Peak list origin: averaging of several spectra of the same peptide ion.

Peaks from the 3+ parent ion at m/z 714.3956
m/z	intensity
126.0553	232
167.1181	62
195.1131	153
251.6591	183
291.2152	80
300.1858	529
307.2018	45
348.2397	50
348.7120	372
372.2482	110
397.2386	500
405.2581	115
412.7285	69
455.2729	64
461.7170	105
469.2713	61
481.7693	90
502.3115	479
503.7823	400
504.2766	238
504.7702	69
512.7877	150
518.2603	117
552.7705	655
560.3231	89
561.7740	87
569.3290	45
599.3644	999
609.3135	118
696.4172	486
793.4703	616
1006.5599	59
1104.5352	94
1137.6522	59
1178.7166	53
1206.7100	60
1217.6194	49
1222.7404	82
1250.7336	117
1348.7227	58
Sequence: [+144.1021]-ARPTS[+79.9663]AGGLSLLPPPPGGK[+144.1021] (likely, 75%); [+144.1021]-ARPT[+79.9663]SAGGLSLLPPPPGGK[+144.1021] (long shot, 20%)
Organism: Mus musculus
Ions assigned, assuming the first: 291.2152 (y1), 348.2397 (y2), 405.2581 (y3), 502.3115 (y4), 251.6591 (y4++), 599.3644 (y5), 300.1858 (y5++), 696.4172 (y6), 348.7120 (y6++), 793.4703 (y7), 397.2386 (y7++), 372.2482 (b2), 461.7170 (b8++), 518.2603 (b9++), 561.7740 (b10++), 1348.7227 (b12), 412.7285 (b8-H3PO4++), 469.2713 (b9-H3PO4++), 1104.5352 (b10-H2O), 512.7877 (b10-H3PO4++), 552.7705 (b10-H2O++), 1137.6522 (b11-H3PO4), 1217.6194 (b11-H2O), 569.3290 (b11-H3PO4++), 609.3135 (b11-H2O++), 1250.7336 (b12-H3PO4), 167.1181 (internal PP-CO), 195.1131 (internal PP)

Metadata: Taxonomy: Mus musculus. Ion dissociation was performed by HCD.